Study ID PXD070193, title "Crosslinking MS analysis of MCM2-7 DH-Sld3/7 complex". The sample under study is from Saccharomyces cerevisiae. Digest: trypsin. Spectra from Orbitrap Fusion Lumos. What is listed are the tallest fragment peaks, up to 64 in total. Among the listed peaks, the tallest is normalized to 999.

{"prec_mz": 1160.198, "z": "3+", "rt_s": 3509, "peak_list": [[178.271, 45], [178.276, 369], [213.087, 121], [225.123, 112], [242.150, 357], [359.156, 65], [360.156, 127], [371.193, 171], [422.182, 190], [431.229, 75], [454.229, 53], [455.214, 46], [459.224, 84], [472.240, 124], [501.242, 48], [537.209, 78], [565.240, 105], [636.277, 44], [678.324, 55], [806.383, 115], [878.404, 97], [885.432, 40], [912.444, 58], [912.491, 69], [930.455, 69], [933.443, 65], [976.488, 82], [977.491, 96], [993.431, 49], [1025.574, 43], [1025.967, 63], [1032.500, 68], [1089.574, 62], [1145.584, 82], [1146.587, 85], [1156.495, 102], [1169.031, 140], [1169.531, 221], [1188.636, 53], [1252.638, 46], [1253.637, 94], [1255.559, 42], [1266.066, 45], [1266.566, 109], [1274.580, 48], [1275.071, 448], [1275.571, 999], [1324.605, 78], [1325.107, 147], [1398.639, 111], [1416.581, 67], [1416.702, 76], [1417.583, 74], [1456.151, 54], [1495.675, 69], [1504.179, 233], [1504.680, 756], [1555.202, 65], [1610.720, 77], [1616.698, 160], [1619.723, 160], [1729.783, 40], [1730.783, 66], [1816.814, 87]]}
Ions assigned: none made
First choice: no peptide assigned